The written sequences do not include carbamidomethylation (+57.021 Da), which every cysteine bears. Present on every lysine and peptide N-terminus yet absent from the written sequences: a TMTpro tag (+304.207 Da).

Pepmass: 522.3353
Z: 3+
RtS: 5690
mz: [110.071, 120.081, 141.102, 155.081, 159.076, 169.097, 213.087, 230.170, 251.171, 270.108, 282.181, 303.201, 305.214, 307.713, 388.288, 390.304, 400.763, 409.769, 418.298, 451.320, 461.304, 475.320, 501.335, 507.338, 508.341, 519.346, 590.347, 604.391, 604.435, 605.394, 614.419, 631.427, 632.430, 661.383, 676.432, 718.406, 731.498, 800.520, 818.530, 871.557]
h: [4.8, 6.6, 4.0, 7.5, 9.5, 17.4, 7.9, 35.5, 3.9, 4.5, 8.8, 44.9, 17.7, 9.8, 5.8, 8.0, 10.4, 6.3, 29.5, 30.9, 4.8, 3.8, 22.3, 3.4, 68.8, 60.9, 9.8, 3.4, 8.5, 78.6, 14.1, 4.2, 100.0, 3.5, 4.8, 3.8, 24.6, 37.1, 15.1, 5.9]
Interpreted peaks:
y1 451.320
y2 508.341
y3 605.394
y3++ 303.201
y4 676.432
b1 418.298
b2 519.346
b3 632.430
b4 731.498
b5 818.530
b2-H2O 501.335
b3-H2O 614.419
b5-H2O 800.520
b6-H2O 871.557
a1 390.304
a3 604.435
internal AP-CO 141.102
internal PG 155.081
internal SA 159.076
internal AP 169.097
intact tag 305.214
Top hit: ITLVSAAPGK, 99%
Explained intensity: 81%
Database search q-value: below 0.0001
Protein match: Acyl-coenzyme A thioesterase 13 (ACOT13, Q9NPJ3)
Taxon: Homo sapiens
Precursor neutral mass: 1563.984 Da
Residues the ladder does not order: none

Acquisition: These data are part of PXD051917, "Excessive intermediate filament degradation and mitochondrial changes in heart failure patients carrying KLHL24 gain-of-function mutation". Sample origin: Homo sapiens. Proteins were subjected to digestion with trypsin. Spectra were acquired by HCD fragmentation; the instrument was Orbitrap Exploris 480.